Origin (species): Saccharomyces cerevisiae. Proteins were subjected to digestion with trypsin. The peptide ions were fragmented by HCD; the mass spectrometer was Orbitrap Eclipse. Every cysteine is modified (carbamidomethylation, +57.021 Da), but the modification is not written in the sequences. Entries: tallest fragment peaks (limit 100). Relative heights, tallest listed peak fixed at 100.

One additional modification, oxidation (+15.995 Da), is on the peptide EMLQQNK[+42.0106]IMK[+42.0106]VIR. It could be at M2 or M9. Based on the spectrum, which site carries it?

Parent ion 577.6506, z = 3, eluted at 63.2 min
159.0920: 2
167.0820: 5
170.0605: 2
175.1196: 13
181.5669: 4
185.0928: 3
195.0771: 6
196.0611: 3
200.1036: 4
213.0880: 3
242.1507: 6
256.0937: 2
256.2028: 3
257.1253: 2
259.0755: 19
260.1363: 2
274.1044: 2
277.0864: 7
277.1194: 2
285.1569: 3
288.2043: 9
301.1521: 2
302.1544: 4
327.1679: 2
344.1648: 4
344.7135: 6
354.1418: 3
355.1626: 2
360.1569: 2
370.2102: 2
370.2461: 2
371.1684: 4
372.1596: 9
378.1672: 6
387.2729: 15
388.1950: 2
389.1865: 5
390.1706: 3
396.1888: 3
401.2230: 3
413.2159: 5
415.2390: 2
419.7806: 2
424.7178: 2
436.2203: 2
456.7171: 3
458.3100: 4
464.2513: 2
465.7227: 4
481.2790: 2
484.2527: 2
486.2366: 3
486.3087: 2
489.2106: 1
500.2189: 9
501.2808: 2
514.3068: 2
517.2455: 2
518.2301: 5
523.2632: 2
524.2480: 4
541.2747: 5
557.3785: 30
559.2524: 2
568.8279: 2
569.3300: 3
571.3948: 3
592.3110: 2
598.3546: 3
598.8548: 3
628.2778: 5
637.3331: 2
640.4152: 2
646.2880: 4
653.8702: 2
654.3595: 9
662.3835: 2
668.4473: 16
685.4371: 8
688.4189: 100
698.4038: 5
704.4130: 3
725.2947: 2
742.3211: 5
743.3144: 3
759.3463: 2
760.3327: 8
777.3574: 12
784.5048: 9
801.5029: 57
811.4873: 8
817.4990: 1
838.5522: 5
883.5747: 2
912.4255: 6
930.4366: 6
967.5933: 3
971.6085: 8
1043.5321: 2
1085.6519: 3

The modified site is M2, giving EM[+15.9949]LQQNK[+42.0106]IMK[+42.0106]VIR. What is seen for y5 at 688.4189, y6 at 801.5029 and y7 at 971.6085 fits M2 and does not fit M9.

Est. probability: 0.90
Assigned peaks:
m/z 175.1196: y1
m/z 213.0880: b2-CH4SO
m/z 242.1507: internal LQ
m/z 257.1253: internal QQ
m/z 259.0755: b2-H2O
m/z 277.0864: b2
m/z 285.1569: internal NK[+42.0106]
m/z 288.2043: y2
m/z 302.1544: internal MK[+42.0106]
m/z 344.7135: y5^2+
m/z 370.2102: internal LQQ
m/z 370.2461: y3-NH3
m/z 371.1684: internal QQN
m/z 372.1596: b3-H2O
m/z 387.2729: y3
m/z 389.1865: internal M[+15.9949]LQ
m/z 390.1706: b3
m/z 401.2230: internal MK[+42.0106]V
m/z 413.2159: internal QNK[+42.0106]
m/z 415.2390: internal K[+42.0106]IM
m/z 456.7171: b7-H2O^2+
m/z 465.7227: b7^2+
m/z 484.2527: internal LQQN
m/z 486.3087: y7^2+
m/z 500.2189: b4-H2O
m/z 514.3068: internal IMK[+42.0106]V
m/z 517.2455: internal M[+15.9949]LQQ
m/z 518.2301: b4
m/z 541.2747: internal QQNK[+42.0106]
m/z 557.3785: y4
m/z 628.2778: b5-H2O
m/z 646.2880: b5
m/z 688.4189: y5
m/z 742.3211: b6-H2O
m/z 760.3327: b6
m/z 801.5029: y6
m/z 912.4255: b7-H2O
m/z 930.4366: b7
m/z 971.6085: y7
m/z 1043.5321: b8
m/z 1085.6519: y8